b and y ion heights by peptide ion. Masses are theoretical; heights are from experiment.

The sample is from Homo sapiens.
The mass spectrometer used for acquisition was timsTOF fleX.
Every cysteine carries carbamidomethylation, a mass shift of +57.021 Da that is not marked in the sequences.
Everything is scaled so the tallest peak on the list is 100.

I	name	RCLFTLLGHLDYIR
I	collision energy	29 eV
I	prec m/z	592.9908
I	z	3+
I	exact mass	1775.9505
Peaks
317.139|25% (b2); 408.722|100% (y6^2+); 430.223|35% (b3); 437.233|25% (y7^2+); 451.266|34% (y3);
452.757|38% (b7^2+); 481.268|42% (b8^2+); 493.775|38% (y8^2+); 549.797|20% (b9^2+); 566.293|28% (y4);
577.292|46% (b4); 600.840|31% (y10^2+); 606.340|36% (b10^2+); 663.853|64% (b11^2+); 678.339|57% (b5);
679.377|70% (y5); 730.917|37% (y12^2+); 745.385|48% (b12^2+); 791.423|41% (b6); 801.927|14% (b13^2+);
816.436|19% (y6); 873.458|42% (y7); 904.507|28% (b7); 961.529|38% (b8); 986.542|20% (y8);
1098.588|19% (b9); 1200.674|13% (y10)

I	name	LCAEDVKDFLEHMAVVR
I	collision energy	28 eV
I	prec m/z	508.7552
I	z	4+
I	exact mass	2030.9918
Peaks
444.293|40% (y4); 474.202|97% (b4); 477.763|60% (y8^2+); 575.333|22% (y5); 589.229|34% (b5);
596.289|49% (b10^2+); 608.811|44% (y10^2+); 672.858|47% (y11^2+); 712.392|31% (y6); 722.392|53% (y12^2+);
779.906|56% (y13^2+); 841.435|32% (y7); 844.427|100% (y14^2+); 1078.487|24% (b9); 1216.614|13% (y10);
1320.614|18% (b11)

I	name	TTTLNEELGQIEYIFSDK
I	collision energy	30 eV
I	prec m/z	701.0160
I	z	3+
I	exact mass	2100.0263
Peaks
349.172|50% (y3); 417.234|50% (b4); 451.219|41% (y7^2+); 496.240|100% (y4); 507.761|55% (y8^2+);
531.277|45% (b5); 571.790|53% (y9^2+); 609.324|55% (y5); 656.843|86% (y11^2+); 660.320|38% (b6);
721.364|45% (y12^2+); 772.388|94% (y6); 789.362|24% (b7); 842.907|84% (y14^2+); 901.430|68% (y7);
902.447|27% (b8); 949.973|46% (y16^2+); 959.468|18% (b9); 1014.514|58% (y8); 1087.527|23% (b10);
1142.573|35% (y9); 1199.594|23% (y10); 1200.611|28% (b11)

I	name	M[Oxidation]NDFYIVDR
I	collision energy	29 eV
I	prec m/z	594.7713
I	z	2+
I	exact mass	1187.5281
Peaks
262.086|62% (b2); 377.113|99% (b3); 389.214|100% (y3); 502.298|40% (y4); 524.181|60% (b4);
665.362|96% (y5); 687.244|47% (b5); 812.430|38% (y6); 927.457|53% (y7); 1041.500|50% (y8)

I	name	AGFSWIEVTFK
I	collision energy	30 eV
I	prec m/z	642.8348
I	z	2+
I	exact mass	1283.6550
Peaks
363.166|92% (b4); 395.229|50% (y3); 494.297|67% (y4); 549.246|50% (b5); 623.340|93% (y5);
662.330|57% (b6); 736.424|96% (y6); 791.372|27% (b7); 890.441|10% (b8); 922.503|100% (y7);
991.488|34% (b9); 1009.535|84% (y8); 1156.604|20% (y9); 1213.625|8% (y10)

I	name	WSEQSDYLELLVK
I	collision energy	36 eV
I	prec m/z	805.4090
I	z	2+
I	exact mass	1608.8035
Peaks
359.265|62% (y3); 403.161|87% (b3); 472.349|60% (y4); 531.220|26% (b4); 601.392|58% (y5);
714.476|45% (y6); 733.279|49% (b6); 877.539|25% (y7); 992.566|100% (y8); 1079.598|66% (y9);
1138.469|50% (b9); 1207.657|49% (y10); 1251.553|10% (b10); 1336.699|24% (y11); 1463.705|30% (b12)

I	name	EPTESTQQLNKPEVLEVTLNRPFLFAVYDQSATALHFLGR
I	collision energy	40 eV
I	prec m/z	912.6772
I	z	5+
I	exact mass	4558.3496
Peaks
371.722|60% (y6^2+); 492.293|47% (y4); 493.283|60% (y9^2+); 544.225|37% (b5); 600.828|9% (y11^2+);
629.352|37% (y5); 658.341|66% (y12^2+); 741.857|73% (b13^2+); 742.436|40% (y6); 789.407|58% (y14^2+);
813.473|43% (y7); 824.926|82% (y15^2+); 898.460|87% (y16^2+); 901.390|78% (b8); 912.455|100% (b16^2+);
914.521|55% (y8); 955.002|74% (y17^2+); 985.558|33% (y9); 1315.675|58% (y12); 1541.316|66% (b27^2+)

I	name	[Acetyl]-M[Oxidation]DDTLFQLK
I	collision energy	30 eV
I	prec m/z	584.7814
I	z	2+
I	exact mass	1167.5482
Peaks
388.255|100% (y3); 521.155|49% (b4); 535.324|66% (y4); 634.239|35% (b5); 648.408|41% (y5);
749.456|43% (y6); 781.307|31% (b6); 864.483|32% (y7); 979.509|53% (y8)

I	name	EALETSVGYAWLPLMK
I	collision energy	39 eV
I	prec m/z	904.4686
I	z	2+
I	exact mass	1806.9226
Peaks
278.153|84% (y2); 314.171|33% (b3); 391.237|69% (y3); 443.214|85% (b4); 488.290|100% (y4);
544.261|56% (b5); 601.374|55% (y5); 631.293|57% (b6); 730.362|75% (b7); 787.383|78% (b8);
787.453|79% (y6); 858.491|94% (y7); 950.447|53% (b9); 1021.484|78% (b10); 1021.554|12% (y8);
1078.575|83% (y9); 1177.644|54% (y10); 1207.563|35% (b11); 1264.676|53% (y11); 1320.647|56% (b12);
1365.724|13% (y12)

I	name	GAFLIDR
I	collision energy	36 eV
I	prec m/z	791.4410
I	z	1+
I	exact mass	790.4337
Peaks
276.134|100% (b3); 389.218|19% (b4); 403.230|73% (y3); 516.314|44% (y4); 617.329|83% (b6);
663.382|66% (y5)

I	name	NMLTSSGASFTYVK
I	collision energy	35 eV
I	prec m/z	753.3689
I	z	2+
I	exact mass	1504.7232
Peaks
246.091|56% (b2); 359.175|57% (b3); 409.245|54% (y3); 460.222|53% (b4); 510.292|81% (y4);
547.254|56% (b5); 744.393|43% (y6); 815.430|41% (y7); 872.451|66% (y8); 959.483|100% (y9);
1046.515|32% (y10); 1147.563|82% (y11); 1260.647|46% (y12)

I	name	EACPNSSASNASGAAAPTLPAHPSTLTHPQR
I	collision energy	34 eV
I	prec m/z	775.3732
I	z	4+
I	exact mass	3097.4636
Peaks
361.118|34% (b3); 458.170|46% (b4); 659.245|28% (b6); 671.355|57% (y12^2+); 746.277|15% (b7);
817.315|43% (b8); 826.947|100% (y15^2+); 862.466|45% (y16^2+); 897.984|21% (y17^2+); 904.346|53% (b9);
962.013|74% (y19^2+); 1005.529|59% (y20^2+); 1018.389|28% (b10); 1036.553|19% (y9); 1041.048|34% (y21^2+);
1089.427|35% (b11); 1173.612|21% (y10); 1176.459|57% (b12); 1233.480|8% (b13); 1304.517|33% (b14);
1341.702|14% (y12)

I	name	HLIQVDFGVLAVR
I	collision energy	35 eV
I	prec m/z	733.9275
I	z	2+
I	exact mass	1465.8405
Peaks
251.150|70% (b2); 274.187|16% (y2); 364.234|38% (b3); 492.293|40% (b4); 557.377|100% (y5);
591.361|38% (b5); 614.398|48% (y6); 706.388|21% (b6); 761.467|15% (y7); 853.457|16% (b7);
876.494|26% (y8); 975.562|53% (y9); 1009.547|40% (b9); 1103.621|35% (y10); 1193.668|40% (b11);
1216.705|56% (y11); 1292.736|34% (b12); 1329.789|26% (y12)